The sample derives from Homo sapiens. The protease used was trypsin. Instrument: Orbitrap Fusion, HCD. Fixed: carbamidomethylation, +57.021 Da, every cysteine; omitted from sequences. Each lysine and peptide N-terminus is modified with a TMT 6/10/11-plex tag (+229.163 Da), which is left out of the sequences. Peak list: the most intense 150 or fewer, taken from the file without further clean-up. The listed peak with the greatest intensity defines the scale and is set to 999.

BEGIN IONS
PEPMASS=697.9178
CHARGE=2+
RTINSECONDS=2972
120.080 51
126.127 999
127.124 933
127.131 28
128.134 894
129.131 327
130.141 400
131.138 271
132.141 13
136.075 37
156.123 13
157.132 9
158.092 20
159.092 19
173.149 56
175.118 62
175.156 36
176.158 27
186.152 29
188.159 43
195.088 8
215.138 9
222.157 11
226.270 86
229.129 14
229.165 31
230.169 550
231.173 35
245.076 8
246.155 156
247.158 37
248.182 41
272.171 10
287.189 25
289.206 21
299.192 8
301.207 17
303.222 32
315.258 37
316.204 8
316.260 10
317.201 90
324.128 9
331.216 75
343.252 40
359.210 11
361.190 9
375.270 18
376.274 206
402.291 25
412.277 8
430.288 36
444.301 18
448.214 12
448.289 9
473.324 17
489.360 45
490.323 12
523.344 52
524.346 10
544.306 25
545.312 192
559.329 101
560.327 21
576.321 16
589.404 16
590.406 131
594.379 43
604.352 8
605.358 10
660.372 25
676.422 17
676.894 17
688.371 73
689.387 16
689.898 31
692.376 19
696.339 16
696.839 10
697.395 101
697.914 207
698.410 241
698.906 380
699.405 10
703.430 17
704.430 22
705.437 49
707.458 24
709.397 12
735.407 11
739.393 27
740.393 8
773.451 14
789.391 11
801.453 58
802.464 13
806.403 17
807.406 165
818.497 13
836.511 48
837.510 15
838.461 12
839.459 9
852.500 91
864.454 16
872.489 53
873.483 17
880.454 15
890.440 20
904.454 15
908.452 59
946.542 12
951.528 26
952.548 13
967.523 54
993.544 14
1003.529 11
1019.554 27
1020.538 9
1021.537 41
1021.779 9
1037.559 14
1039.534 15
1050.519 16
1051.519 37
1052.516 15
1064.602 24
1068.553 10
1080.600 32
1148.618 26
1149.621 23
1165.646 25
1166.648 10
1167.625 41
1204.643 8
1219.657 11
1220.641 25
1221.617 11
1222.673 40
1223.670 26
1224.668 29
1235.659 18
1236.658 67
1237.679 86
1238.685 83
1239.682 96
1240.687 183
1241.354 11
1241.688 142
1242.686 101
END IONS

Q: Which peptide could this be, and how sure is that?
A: TIDELAFK [very strong]

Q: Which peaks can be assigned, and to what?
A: immonium F at 120.080; tag reporter at 126.127; tag reporter at 127.124; tag reporter at 127.131; tag reporter at 128.134; tag reporter at 129.131; tag reporter at 130.141; tag reporter at 131.138; tag reporter 13C at 132.141; tag ion at 230.169; tag ion 13C at 231.173; a1 at 303.222; b1 at 331.216; y1 at 376.274; b2 at 444.301; y2 at 523.344; y2 13C at 524.346; b3 at 559.329; b3 13C at 560.327; y3 at 594.379; a4 at 660.372; b4 at 688.371; precursor 2+ at 697.914; precursor 2+ 13C at 698.410; precursor 2+ 13C2 at 698.906; precursor 2+ 13C3 at 699.405; y4 at 707.458; b5 at 801.453; y5-H2O at 818.497; y5 at 836.511; y5 13C at 837.510; b6 at 872.489; y6 at 951.528; b7 at 1019.554; y7 at 1064.602

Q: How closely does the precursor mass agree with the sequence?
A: The calculated m/z comes out at 697.9184, for an error of -0.9 ppm.